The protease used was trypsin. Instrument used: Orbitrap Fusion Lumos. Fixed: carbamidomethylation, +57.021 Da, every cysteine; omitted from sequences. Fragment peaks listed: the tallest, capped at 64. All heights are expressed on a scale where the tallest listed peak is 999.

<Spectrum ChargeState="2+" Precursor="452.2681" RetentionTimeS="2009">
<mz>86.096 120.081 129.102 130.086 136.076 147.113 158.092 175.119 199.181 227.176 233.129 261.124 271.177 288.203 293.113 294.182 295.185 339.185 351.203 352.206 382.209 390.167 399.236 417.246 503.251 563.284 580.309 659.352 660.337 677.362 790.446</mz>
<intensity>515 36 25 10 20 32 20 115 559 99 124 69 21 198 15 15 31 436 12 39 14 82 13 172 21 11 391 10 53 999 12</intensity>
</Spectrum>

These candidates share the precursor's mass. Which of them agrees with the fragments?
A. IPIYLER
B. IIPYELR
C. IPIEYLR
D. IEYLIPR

Best fit: B
Match counts for b and y ions: 4 for A, 8 for B, 4 for C and 2 for D.

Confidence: 99%
Annotated peaks: 175.119 y1; 288.203 y2; 417.246 y3; 580.309 y4; 677.362 y5; 339.185 y5²⁺; 790.446 y6; 227.176 b2; 158.092 y1-NH3; 271.177 y2-NH3; 399.236 y3-H2O; 563.284 y4-NH3; 659.352 y5-H2O; 660.337 y5-NH3; 199.181 a2; 233.129 internal PY-CO; 261.124 internal PY; 293.113 internal YE; 390.167 internal PYE; 503.251 internal IPYE; 86.096 imm. L/I; 136.076 imm. Y